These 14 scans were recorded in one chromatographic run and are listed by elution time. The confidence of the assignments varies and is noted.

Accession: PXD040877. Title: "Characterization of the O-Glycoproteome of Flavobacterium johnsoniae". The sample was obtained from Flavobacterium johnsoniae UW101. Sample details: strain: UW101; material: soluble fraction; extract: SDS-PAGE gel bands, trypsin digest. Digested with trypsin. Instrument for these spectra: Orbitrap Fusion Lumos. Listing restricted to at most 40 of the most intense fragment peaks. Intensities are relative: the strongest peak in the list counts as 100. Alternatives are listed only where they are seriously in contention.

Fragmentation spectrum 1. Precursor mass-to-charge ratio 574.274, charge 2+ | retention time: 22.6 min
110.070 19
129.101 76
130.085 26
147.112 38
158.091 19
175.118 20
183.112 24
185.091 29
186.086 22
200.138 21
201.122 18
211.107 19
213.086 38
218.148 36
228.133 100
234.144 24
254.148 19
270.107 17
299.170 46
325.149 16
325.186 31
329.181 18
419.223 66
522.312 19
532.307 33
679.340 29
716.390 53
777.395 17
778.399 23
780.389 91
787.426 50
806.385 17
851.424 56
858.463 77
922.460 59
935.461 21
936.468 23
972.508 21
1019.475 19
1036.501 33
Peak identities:
y1 +K 147.11
y2 +A 218.15
y7 777.40
y9 +GT 935.46
b2 +[+26.0157]-AD 213.09
b3 +G 270.11
y1-18 129.10
y1-17 130.09
y2-18 200.14
y2-17 201.12
y3-18 329.18
a2 185.09
y9 13C 936.47
Candidate peptides:
  [+26.0157]-ADGTSETIEAK (fairly high)
Precursor neutral mass: 1146.533 Da

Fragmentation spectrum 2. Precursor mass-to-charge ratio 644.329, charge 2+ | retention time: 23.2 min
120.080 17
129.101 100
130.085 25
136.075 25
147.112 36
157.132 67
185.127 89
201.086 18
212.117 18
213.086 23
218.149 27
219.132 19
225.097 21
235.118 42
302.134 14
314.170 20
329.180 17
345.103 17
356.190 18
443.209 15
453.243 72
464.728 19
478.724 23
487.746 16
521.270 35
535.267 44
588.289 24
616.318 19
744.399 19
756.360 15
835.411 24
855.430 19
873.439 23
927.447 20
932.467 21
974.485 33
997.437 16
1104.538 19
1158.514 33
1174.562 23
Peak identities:
y2 +VT 219.13
y3 +H 356.19
y4 +P 453.24
y6 +KY 744.40
y7 +E 873.44
y8 +T 974.49
y8(2+) 487.75
y10 +AE 1174.56
b2 +IA 185.13
b3 +E 314.17
b7 835.41
b8 +P 932.47
b9(2+) +H 535.27
y7-18 855.43
a2 157.13
int AE 201.09
int PH 235.12
int AET 302.13
imm(Y) 136.08
Candidate peptides:
  IAETEKYPHVT (high)
Precursor neutral mass: 1286.643 Da

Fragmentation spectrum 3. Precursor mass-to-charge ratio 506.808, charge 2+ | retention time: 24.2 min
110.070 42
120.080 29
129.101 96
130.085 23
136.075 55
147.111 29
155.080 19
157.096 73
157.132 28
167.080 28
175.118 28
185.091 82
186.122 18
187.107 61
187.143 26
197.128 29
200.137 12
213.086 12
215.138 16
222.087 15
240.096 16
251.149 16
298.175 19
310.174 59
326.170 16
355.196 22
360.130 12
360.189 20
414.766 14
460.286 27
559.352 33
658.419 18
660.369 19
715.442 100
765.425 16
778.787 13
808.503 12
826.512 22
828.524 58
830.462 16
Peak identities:
y1 +K 147.11
y6 658.42
y7 +G 715.44
y8 +L 828.52
y8(2+) 414.77
b2 +[+26.0157]-AS 185.09
b3 +L 298.18
b4 +G 355.20
y1-18 129.10
y1-17 130.09
b2-18 167.08
a2 157.10
Candidate peptides:
  [+26.0157]-ASLGNAKVVK (very low)
Precursor neutral mass: 1011.601 Da

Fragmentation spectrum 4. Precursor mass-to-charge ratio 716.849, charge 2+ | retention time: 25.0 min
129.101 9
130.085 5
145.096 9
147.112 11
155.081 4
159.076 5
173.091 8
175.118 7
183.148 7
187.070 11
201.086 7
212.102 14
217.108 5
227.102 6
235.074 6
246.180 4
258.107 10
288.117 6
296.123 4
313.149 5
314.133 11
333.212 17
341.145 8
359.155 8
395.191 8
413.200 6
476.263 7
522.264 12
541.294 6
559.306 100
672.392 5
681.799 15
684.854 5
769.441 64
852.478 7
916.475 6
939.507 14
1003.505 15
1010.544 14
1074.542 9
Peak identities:
y1 +K 147.11
y2 +V 246.18
y3 +S 333.21
y5 +PE 559.31
y6 +I 672.39
y7 +P 769.44
y8 +M[+15.9949] 916.48
y9 +S 1003.51
y10 +A 1074.54
b2 +AT 173.09
b4 +GE 359.16
y1-18 129.10
y1-17 130.09
y5-18 541.29
y8-64 852.48
y9-64 939.51
y10-64 1010.54
b2-18 155.08
b3-18 212.10
b4-18 341.15
a2 145.10
precursor-64(2+) 684.85
int TG 159.08
int GE 187.07
int EA 201.09
int PE 227.10
int SM[+15.9949] 235.07
int GEA 258.11
int TGE 288.12
int PES-18 296.12
int PES 314.13
int PESV 413.20
Candidate peptides:
  ATGEASM[+15.9949]PIPESVK (high)
Precursor neutral mass: 1431.683 Da

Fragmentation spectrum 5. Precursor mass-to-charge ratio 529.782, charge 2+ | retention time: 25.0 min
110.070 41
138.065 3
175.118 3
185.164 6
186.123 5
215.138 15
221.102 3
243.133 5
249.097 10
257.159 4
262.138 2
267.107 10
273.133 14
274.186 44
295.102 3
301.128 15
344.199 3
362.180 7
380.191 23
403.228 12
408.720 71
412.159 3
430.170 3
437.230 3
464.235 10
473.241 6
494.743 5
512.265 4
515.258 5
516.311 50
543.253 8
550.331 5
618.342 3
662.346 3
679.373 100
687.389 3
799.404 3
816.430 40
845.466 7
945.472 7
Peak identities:
y2 +AR[+28.0313] 274.19
y3 +E 403.23
y4 +L 516.31
y5 +Y 679.37
y6 +H 816.43
y6(2+) 408.72
y7 +E 945.47
y7(2+) 473.24
b2 +LE 243.13
b3 +H 380.19
b4 +Y 543.25
y1-17 186.12
y2-17 257.16
y5-17 662.35
y6-17 799.40
y7-18(2+) 464.24
b3-18 362.18
a2 215.14
a4 515.26
int EH-18 249.10
int EH 267.11
int HY-28 273.13
int HY 301.13
int EHY-18 412.16
int EHY 430.17
imm(H) 110.07
Candidate peptides:
  LEHYLEAR[+28.0313] (fairly high)
Precursor neutral mass: 1057.549 Da

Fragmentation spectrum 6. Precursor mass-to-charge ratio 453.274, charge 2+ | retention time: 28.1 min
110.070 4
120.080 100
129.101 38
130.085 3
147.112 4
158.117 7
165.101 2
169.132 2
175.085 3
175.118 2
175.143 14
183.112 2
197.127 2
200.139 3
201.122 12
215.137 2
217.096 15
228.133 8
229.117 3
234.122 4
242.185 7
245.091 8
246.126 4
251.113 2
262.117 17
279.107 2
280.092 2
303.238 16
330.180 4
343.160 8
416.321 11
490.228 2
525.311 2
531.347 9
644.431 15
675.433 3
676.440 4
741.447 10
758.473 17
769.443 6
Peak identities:
y1 +K 147.11
y2 +K[+28.0313] 303.24
y3 +I 416.32
y4 +D 531.35
y5 +L 644.43
y6 +N 758.47
b2 +FN 262.12
b4 +LD 490.23
y1-18 129.10
y1-17 130.09
y6-17 741.45
b2-17 245.09
a2 234.12
int NL-28 200.14
int LD-28 201.12
int NL 228.13
int LD 229.12
int NLD 343.16
imm(F) 120.08
Candidate peptides:
  FNLDIK[+28.0313]K (fairly high)
Precursor neutral mass: 904.533 Da

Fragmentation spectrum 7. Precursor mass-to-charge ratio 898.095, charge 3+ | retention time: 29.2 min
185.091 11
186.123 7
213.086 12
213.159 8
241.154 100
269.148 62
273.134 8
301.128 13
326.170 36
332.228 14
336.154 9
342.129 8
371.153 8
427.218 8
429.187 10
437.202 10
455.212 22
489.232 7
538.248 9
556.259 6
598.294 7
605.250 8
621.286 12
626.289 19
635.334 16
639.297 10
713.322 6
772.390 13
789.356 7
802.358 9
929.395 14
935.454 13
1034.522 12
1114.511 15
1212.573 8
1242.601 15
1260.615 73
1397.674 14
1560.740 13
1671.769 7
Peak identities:
y3 +GKK 332.23
y6 +STD 635.33
y7 +H 772.39
y8 +Y 935.45
y9 +V 1034.52
y11 +PE 1260.62
y12 +H 1397.67
y13 +Y 1560.74
y21(2+) 1212.57
b2 +[+26.0157]-IE 269.15
b3 +G 326.17
b4 +E 455.21
b5 +T 556.26
y11-18 1242.60
y14-17 1671.77
b4-18 437.20
b5-18 538.25
b6-18 639.30
b7-18 802.36
b19-18(2+) 1114.51
a2 241.15
a4 427.22
int GK 186.12
int YH-28 273.13
int YH 301.13
int TYA 336.15
int QYH 429.19
int PEVY 489.23
int PEVYH 626.29
int PEVYHS 713.32
Candidate peptides:
  [+26.0157]-IEGETTYAIQYHPEVYHSTDGKK (fairly high)
Precursor neutral mass: 2691.263 Da

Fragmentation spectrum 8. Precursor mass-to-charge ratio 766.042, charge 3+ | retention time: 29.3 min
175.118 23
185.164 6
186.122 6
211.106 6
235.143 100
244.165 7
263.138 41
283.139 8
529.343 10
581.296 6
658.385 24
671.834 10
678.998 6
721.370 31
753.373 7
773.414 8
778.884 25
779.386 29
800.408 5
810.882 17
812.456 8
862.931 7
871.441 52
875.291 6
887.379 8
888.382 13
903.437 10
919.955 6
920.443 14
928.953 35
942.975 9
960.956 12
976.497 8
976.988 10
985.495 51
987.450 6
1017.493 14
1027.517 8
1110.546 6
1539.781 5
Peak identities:
y1 +R 175.12
y5 529.34
y6 +E 658.39
y7 +D 773.41
y13(2+) 753.37
y14(2+) +D 810.88
y16(2+) +GK 903.44
y17(2+) +N[+0.9840] 960.96
y18(2+) +L 1017.49
b2 +YV 263.14
y9-17 1027.52
y13-64(2+) 721.37
y14-64(2+) 778.88
y16-64(2+) 871.44
y17-64(2+) 928.95
y18-64(2+) 985.50
a2 235.14
int GK 186.12
y14-64(2+) 13C 779.39
Candidate peptides:
  YVLN[+0.9840]GKDVSQM[+15.9949]RDDELAGIR (fairly high)
Precursor neutral mass: 2295.104 Da

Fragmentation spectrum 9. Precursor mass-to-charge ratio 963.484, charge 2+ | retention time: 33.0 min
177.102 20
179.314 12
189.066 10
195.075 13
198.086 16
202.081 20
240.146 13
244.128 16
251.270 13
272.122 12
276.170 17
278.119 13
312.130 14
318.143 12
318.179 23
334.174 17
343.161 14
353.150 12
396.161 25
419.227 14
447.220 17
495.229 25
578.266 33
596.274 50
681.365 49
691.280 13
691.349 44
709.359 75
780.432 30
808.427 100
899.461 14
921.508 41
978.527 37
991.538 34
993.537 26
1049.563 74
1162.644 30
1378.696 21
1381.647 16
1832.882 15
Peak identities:
b2 +SN 202.08
b3 +H[+57.0215] 396.16
b4 +V 495.23
b5 +T 596.27
b6 +I 709.36
b7 +V 808.43
b8 +L 921.51
b9 +G 978.53
b10 +A 1049.56
b11 +I 1162.64
b5-18 578.27
b6-18 691.35
a6 681.37
a7 780.43
Candidate peptides:
  SNH[+57.0215]VTIVLGAINNTQSNS (low)
  [+57.0215]-SNHVTIVLGAINNTQSNS (very low)
Precursor neutral mass: 1924.953 Da

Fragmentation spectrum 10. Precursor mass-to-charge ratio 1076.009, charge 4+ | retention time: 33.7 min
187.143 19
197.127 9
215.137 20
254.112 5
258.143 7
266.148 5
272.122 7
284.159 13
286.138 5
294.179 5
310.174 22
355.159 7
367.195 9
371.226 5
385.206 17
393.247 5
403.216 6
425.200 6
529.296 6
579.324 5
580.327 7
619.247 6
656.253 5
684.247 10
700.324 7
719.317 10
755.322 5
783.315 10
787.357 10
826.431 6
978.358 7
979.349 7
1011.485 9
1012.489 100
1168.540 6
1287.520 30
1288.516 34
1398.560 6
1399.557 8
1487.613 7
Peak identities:
y2 +YK 310.17
y3 +D 425.20
y5 +FQ 700.32
y6 +S 787.36
y10 1287.52
b2 +LT 215.14
b4 +ST 403.22
y11-17 1398.56
b2-18 197.13
b3-18 284.16
b4-18 385.21
a2 187.14
int GIS 258.14
int LN[+0.9840]G 286.14
int GISI 371.23
y10 13C 1288.52
y11-17 13C 1399.56
Candidate peptides:
  LTSTLN[+0.9840]GISILNDKQHVDHYTLVNHAQPNC[+57.0215]ESFQDYK (very low)
  LTSTLNGISILNDKQHVDHYTLVNHAQPN[+0.9840]C[+57.0215]ESFQDYK (very low)
  LTSTLNGISILN[+0.9840]DKQHVDHYTLVNHAQPNC[+57.0215]ESFQDYK (very low)
  LTSTLNGISILNDKQHVDHYTLVN[+0.9840]HAQPNC[+57.0215]ESFQDYK (very low)
Precursor neutral mass: 4300.007 Da

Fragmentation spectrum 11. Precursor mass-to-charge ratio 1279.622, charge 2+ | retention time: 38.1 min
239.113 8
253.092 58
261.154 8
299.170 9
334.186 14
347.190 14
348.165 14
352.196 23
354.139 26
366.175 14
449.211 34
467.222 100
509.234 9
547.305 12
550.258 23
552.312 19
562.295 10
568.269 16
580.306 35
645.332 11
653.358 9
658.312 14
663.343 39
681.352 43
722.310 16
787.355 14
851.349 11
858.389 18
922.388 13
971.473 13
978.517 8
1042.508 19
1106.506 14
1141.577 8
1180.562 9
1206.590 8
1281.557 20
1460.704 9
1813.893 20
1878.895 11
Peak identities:
y2 +NK 261.15
y6 722.31
y7 +E 851.35
y8 +A 922.39
y10 +AL 1106.51
b3 +LTH 352.20
b4 +D 467.22
b5 +L 580.31
b6 +T 681.35
y6-64 658.31
y7-64 787.36
y8-64 858.39
y9-64 971.47
y10-64 1042.51
y11-64 1141.58
y18-64 1813.89
b3-18 334.19
b4-18 449.21
b5-18 562.30
b6-18 663.34
a5 552.31
a6 653.36
int TH 239.11
int HD 253.09
int THD 354.14
int HDL 366.18
Candidate peptides:
  LTHDLTPGTVGNFVALAEGNM[+15.9949]E[+14.0157]NK (very low)
Precursor neutral mass: 2557.229 Da

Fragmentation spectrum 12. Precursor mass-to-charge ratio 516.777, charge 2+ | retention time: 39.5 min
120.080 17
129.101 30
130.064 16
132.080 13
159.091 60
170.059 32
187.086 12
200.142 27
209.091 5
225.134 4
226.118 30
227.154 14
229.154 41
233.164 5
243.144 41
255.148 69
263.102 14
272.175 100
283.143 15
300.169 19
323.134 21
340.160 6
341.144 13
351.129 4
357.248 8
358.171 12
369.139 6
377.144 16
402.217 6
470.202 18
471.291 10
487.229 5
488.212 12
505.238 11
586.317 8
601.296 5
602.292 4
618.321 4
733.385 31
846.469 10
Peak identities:
y2 +PL 229.15
y3 +K 357.25
y4 +N 471.29
y5 +D 586.32
y6 +F 733.39
y7 +L 846.47
b2 +WL 300.17
a2 272.18
int DNK 358.17
int FDN 377.14
int FDNK 505.24
imm(F) 120.08
imm(W) 159.09
Candidate peptides:
  WLFDNKPL (high)
Precursor neutral mass: 1031.539 Da

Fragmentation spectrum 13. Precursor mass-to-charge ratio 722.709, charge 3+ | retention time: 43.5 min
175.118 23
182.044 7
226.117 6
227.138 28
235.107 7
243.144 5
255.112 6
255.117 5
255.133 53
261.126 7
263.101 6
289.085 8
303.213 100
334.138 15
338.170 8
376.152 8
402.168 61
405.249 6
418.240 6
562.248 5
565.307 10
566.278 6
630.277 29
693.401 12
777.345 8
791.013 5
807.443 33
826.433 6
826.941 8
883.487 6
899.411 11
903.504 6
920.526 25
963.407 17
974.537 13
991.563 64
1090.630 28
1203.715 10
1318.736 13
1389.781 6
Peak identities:
y1 +R 175.12
y2 +K 303.21
y3 +D 418.24
y4 +F 565.31
y5 +K 693.40
y6 +N 807.44
y7 +L 920.53
y8 +A 991.56
y9 +V 1090.63
y10 +L 1203.72
y11 +D 1318.74
y12 +A 1389.78
y14(2+) +DF 826.43
b2 +[+26.0157]-ID 255.13
b3 +M[+15.9949] 402.17
b5 +LD 630.28
b6 +F 777.35
b8 +AD 963.41
y7-17 903.50
y8-17 974.54
b3-64 338.17
b5-64 566.28
b8-64 899.41
a2 227.14
int DF-28 235.11
int NK 243.14
int M[+15.9949]L 261.13
int DF 263.10
int DFA 334.14
int DM[+15.9949]L 376.15
y14(2+) 13C 826.94
Candidate peptides:
  [+26.0157]-IDM[+15.9949]LDFADLVALNKFDKR (fairly high)
Precursor neutral mass: 2165.105 Da

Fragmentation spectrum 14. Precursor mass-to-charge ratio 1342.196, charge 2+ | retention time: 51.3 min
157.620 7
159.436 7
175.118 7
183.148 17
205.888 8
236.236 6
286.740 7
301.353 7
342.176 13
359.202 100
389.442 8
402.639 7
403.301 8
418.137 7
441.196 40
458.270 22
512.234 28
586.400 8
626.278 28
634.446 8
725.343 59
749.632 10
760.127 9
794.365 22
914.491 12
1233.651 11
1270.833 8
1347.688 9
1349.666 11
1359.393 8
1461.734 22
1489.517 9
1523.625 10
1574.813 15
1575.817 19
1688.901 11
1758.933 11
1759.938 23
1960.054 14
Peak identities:
y1 +R 175.12
y3 +PS 359.20
y4 +V 458.27
y9 914.49
y12 +TFA 1233.65
y13 +N 1347.69
y14 +N 1461.73
y15 +I 1574.81
y17 +AI 1758.93
b4 441.20
b5 +A 512.23
b6 +N 626.28
b7 +V 725.34
y3-17 342.18
b8-18 794.37
a2 183.15
y15 13C 1575.82
y17 13C 1759.94
Candidate peptides:
  [+26.0157]-ALDDANVSIAIINNTFASQAGLVPSR (fairly high)
Precursor neutral mass: 2682.377 Da